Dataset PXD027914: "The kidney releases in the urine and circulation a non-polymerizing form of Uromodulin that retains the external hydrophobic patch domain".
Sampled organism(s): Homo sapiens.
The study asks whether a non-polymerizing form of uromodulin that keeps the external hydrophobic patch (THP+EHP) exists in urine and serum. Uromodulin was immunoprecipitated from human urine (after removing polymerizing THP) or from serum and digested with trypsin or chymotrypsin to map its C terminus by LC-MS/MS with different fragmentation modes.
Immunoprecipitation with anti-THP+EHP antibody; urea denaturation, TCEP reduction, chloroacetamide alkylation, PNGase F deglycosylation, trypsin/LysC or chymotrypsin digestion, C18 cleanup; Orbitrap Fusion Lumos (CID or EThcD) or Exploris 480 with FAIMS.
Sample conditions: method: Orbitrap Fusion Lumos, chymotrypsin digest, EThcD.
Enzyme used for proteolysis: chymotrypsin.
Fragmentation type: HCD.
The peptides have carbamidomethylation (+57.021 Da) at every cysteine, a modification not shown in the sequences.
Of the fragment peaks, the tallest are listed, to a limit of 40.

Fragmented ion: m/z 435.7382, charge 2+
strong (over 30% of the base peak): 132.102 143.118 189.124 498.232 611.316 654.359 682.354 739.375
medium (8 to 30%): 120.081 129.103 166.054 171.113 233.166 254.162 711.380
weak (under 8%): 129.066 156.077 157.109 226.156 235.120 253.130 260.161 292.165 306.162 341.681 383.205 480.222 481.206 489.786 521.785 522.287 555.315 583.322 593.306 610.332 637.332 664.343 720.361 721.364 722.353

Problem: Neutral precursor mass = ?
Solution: Using (m/z − 1.00728) × 2, the mass is 869.462 Da.

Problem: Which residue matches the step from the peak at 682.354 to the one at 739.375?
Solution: The match is glycine (G): gap 57.021, residue mass 57.021.

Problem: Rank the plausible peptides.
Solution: RPEDLAGL (confidence 99%)

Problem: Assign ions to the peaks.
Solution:
mz,ion
129.066,AG internal
132.102,y1+
171.113,y2-H2O+
189.124,y2+
254.162,b2+
260.161,y3+
306.162,b5++
341.681,b6++
383.205,b3+
480.222,b4-H2O+
481.206,b4-NH3+
498.232,b4+
583.322,a5+
593.306,b5-H2O+
611.316,b5+
654.359,a6+
664.343,b6-H2O+
682.354,b6+
711.380,a7+
721.364,b7-H2O+
722.353,b7-NH3+
739.375,b7+